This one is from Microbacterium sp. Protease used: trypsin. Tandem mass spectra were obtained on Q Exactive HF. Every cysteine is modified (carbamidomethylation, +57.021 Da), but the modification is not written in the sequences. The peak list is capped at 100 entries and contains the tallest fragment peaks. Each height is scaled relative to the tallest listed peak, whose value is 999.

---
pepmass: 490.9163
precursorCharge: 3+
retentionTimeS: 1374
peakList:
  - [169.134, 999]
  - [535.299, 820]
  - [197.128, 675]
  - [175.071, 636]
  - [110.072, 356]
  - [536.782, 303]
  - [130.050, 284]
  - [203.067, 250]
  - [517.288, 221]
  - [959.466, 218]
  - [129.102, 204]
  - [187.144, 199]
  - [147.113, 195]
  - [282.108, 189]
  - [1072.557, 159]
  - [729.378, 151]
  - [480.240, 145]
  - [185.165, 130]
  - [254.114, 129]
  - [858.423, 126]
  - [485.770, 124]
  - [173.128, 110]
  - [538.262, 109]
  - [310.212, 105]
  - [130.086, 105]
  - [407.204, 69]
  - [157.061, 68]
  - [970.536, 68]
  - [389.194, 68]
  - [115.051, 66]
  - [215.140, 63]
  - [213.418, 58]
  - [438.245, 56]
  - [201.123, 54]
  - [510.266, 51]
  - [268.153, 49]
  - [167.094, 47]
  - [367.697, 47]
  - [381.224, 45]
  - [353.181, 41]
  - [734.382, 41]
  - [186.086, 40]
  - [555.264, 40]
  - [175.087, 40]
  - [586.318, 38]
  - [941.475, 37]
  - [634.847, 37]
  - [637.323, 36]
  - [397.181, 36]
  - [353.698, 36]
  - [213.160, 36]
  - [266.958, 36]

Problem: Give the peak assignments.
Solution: {"y1 +K": 147.113, "y3 +PH": 381.224, "y4 +G": 438.245, "y5 +P": 535.299, "y5^2": 268.153, "y7 +GH": 729.378, "y8 +E": 858.423, "y9 +T": 959.466, "y9^2": 480.240, "y10 +L": 1072.557, "y10^2": 536.782, "y11^2 +V": 586.318, "y12^2 +P": 634.847, "b2 +DS": 203.067, "y1-H2O": 129.102, "y1-NH3": 130.086, "b3-H2O": 282.108, "a2": 175.071, "internal-PV-CO": 169.134, "internal-VL-CO": 185.165, "internal-LT-CO": 187.144, "internal-PV": 197.128, "internal-VL": 213.160, "internal-LT": 215.140, "internal-PVL": 310.212, "internal-HPGP": 389.194, "imm(H)": 110.072}

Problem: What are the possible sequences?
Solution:
1) DSPVLTEGHPGPHK (very high, 99%)

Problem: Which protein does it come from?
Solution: Cysteine synthase A (cysK, A0ACD4B229, Microbacterium maritypicum), residues 207 to 220.

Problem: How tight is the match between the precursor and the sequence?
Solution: The theoretical m/z is 490.9160, which gives an error of +0.5 ppm.

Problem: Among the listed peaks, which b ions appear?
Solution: b2.

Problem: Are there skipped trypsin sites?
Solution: Zero.